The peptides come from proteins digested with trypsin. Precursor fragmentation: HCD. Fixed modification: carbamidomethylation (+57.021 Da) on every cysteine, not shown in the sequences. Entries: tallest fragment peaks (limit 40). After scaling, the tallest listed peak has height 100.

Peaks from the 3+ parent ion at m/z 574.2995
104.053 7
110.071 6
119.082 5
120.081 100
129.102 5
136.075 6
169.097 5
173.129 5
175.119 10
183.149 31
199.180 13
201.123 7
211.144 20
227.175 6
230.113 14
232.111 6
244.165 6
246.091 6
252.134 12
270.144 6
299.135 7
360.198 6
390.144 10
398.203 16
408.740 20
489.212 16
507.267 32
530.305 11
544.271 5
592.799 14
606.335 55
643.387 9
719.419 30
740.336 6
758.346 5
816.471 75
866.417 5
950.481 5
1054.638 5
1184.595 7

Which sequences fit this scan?
TQCVPATFPLVFNAR, probability 99%

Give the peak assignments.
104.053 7 ?
110.071 6 ?
119.082 5 ?
120.081 100 imm F
129.102 5 ?
136.075 6 ?
169.097 5 int(PA)
173.129 5 ?
175.119 10 y1
183.149 31 int(PL-CO)
199.180 13 ?
201.123 7 ?
211.144 20 int(PL)
227.175 6 ?
230.113 14 b2
232.111 6 ?
244.165 6 ?
246.091 6 ?
252.134 12 int(PAT-H2O)
270.144 6 int(PAT)
299.135 7 ?
360.198 6 y3
390.144 10 b3
398.203 16 ?
408.740 20 y7²⁺
489.212 16 b4
507.267 32 y4
530.305 11 ?
544.271 5 ?
592.799 14 ?
606.335 55 y5
643.387 9 ?
719.419 30 y6
740.336 6 b7-H2O
758.346 5 b7
816.471 75 y7
866.417 5 ?
950.481 5 ?
1054.638 5 ?
1184.595 7 ?

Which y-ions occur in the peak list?
y1, y3, y4, y5, y6 and y7.

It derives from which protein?
Spermatogenesis-associated protein 6 (SPATA6, Q9NWH7), residues 44 to 58.

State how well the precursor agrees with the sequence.
By calculation the m/z is 574.2995, which means an error of 0.0 ppm.

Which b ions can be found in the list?
b2, b3, b4 and b7.